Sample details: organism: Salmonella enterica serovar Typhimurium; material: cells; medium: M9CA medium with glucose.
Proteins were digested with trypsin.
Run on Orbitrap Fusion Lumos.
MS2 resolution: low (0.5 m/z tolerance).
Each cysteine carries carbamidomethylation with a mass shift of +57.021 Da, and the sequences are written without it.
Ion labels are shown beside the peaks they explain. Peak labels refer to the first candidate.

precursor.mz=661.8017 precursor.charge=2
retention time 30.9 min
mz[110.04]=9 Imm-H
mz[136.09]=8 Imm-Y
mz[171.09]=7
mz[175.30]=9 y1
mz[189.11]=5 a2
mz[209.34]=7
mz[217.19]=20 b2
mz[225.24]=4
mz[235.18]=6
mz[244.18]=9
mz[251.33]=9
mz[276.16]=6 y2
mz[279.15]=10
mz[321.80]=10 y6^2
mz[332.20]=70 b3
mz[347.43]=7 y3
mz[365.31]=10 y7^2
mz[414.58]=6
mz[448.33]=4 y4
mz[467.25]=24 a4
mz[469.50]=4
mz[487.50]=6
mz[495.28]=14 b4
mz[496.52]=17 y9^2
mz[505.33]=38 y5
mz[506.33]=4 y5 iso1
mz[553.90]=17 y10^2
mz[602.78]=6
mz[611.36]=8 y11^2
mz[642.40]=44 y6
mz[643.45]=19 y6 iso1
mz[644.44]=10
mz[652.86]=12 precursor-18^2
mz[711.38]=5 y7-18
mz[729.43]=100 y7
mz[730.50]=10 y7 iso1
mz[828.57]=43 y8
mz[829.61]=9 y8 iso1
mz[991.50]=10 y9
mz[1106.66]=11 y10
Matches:
* TDDYVSHGTATR	confident, 99%
Modifications: none
Chemical formula: C54H83N17O22
Monoisotopic mass: 1321.5899 Da
Explained intensity: 87%
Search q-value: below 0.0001
Measured neutral mass: 1321.589 Da